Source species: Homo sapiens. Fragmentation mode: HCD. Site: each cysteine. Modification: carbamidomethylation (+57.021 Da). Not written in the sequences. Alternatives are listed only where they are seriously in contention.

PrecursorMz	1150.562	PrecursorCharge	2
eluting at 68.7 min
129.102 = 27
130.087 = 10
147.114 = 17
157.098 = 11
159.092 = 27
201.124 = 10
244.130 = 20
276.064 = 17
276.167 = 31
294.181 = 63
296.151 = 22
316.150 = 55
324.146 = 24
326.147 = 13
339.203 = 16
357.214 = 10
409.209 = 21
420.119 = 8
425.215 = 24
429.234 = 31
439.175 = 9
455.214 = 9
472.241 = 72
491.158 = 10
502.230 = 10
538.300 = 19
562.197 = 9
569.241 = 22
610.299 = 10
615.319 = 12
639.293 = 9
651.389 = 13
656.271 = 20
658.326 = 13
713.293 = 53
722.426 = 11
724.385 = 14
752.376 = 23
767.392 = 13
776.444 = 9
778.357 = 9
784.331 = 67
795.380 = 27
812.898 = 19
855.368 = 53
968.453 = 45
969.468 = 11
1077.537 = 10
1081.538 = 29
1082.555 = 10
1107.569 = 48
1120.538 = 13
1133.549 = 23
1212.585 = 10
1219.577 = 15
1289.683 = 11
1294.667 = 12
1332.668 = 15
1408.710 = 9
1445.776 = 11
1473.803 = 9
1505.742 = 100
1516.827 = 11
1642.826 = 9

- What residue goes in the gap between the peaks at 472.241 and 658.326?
  The gap is 186.085, which matches tryptophan (W), residue mass 186.079.

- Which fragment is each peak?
  y1 +K at 147.114, y2 +F at 294.181, y3 +D at 409.209, y4 +C at 569.241, y5 +S at 656.271, y6 +G at 713.293, y7 +A at 784.331, y8 +A at 855.368, y9 +L at 968.453, y10 +L at 1081.538, y14 at 1505.742, b1 +(+43.01)-L at 157.098, b2 +S at 244.130, b3 +L at 357.214, b4 +D at 472.241, b5 +W at 658.326, b6 +H at 795.380, b10 at 1219.577, b10^2 at 610.299, b11 +L at 1332.668, y1-NH3 at 130.087, y15-H2O^2 at 812.898, b3-H2O at 339.203, a1 at 129.102, internal SL at 201.124, internal CD at 276.064, internal WH-CO at 296.151, internal SLD at 316.150, internal WH at 324.146, internal PNN at 326.147, internal GSCD at 420.119, internal PNNV at 425.215, internal DWH at 439.175, internal SLDW at 502.230, internal PNNVL at 538.300, W immonium at 159.092

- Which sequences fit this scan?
  (+43.01)-LSLDWHPNNVLLAAGSCDFK
How sure: almost certain, 99%

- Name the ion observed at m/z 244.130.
  m/z 244.130: b2, the first 2 residues (LS), charge 1+.